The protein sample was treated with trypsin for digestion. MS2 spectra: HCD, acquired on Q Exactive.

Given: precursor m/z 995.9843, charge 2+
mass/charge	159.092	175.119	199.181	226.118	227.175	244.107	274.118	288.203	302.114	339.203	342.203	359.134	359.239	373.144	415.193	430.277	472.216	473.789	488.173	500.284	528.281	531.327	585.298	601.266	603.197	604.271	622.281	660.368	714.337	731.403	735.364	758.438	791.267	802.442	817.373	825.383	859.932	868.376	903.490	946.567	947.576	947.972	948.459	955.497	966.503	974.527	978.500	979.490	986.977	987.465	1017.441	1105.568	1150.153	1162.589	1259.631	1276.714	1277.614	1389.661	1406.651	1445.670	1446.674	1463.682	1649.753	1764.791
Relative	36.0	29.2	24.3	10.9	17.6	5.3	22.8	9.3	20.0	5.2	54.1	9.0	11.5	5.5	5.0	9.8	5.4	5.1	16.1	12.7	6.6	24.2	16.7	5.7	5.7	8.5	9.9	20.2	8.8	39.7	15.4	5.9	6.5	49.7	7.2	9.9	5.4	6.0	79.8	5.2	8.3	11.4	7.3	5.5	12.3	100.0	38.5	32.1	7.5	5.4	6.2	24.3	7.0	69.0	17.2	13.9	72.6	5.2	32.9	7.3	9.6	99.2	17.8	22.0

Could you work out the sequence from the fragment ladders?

Neutral mass 1989.954 Da (precursor m/z 995.9843, 2+).

y series, reading in from the C-terminus, initial value water plus a proton (19.018):
y1 175.119: +156.101 = R
y2 288.203: +113.084 = L/I
y3 359.239: +71.036 = A
y4 430.277: +71.038 = A
y5 531.327: +101.050 = T
y6 660.368: +129.041 = E
y7 731.403: +71.035 = A
y8 802.442: +71.039 = A
y9 903.490: +101.048 = T
y10 974.527: +71.037 = A
y11 1105.568: +131.041 = M
y12 1162.589: +57.021 = G
y13 1277.614: +115.025 = D
y14 1406.651: +129.037 = E
y15 1463.682: +57.031 = G
y16 1649.753: +186.071 = W
y17 1764.791: +115.038 = D
Subtract the last y ion from the whole peptide (MH+): 226.17 = possibly L/I + L/I

The b ions, taken from the N-terminus, build up from a proton (1.007):
b2 227.175: +226.168 = possibly L/I + L/I
b3 342.203: +115.028 = D
b4 528.281: +186.078 = W
b5 585.298: +57.017 = G
b ion 1017.441: +432.143 = a stretch that the mass alone does not identify

Sequence with mass gaps: [226.168]DWGEDGMATAAETAALR. Leu and Ile weigh the same, so both are written L.

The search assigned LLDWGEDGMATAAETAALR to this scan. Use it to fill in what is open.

226.168 Da is LL, whose residues add up to 226.168.
Total: 1989.947 Da calculated, 1989.954 Da from the precursor.

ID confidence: 0.99
Marked peaks: 159.092 [Imm-W]; 175.119 [y1+]; 199.181 [a2+]; 227.175 [b2+]; 244.107 [internal WG]; 274.118 [internal DW-CO]; 288.203 [y2+]; 302.114 [internal DW]; 342.203 [b3+]; 359.134 [internal DWG]; 359.239 [y3+]; 430.277 [y4+]; 472.216 [internal LDWG]; 500.284 [a4+]; 528.281 [b4+]; 531.327 [y5+]; 585.298 [b5+]; 660.368 [y6+]; 731.403 [y7+]; 802.442 [y8+]; 825.383 [y16++]; 868.376 [b8-H2O+]; 903.490 [y9+]; 974.527 [y10+]; 986.977 [prec-H2O++]; 987.465 [prec-NH3++]; 1017.441 [b9+]; 1105.568 [y11+]; 1162.589 [y12+]; 1277.614 [y13+]; 1406.651 [y14+]; 1445.670 [y15-H2O+]; 1446.674 [y15-H2O+ M+1]; 1463.682 [y15+]; 1649.753 [y16+]; 1764.791 [y17+]